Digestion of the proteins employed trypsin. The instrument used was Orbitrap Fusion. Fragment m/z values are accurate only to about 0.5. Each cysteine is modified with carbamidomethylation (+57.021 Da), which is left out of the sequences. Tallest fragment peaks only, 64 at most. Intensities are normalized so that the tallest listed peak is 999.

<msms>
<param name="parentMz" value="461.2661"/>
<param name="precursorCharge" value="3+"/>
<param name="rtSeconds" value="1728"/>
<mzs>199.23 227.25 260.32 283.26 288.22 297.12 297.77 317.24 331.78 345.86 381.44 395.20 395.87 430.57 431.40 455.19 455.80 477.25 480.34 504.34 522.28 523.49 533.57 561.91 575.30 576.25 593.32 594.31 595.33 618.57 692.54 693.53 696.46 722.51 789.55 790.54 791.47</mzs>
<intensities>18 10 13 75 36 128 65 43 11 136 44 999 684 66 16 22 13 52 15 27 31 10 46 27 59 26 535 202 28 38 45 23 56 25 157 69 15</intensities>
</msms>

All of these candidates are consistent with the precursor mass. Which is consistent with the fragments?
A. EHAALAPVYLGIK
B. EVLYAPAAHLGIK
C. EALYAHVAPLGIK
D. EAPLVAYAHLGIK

Which one? A, EHAALAPVYLGIK. b and y ion matches: 14 for A, 8 for B, 7 for C and 8 for D.

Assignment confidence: 0.99
Interpreted peaks: 297.12: b6^2 or y5^2, 317.24: y3, 345.86: b7^2, 395.20: y7^2 or b8^2, 504.34: b5-H2O, 522.28: b5, 533.57: b10^2, 561.91: b11^2, 593.32: y5 or b6, 692.54: y6, 693.53: y6 iso1, 789.55: y7 or b8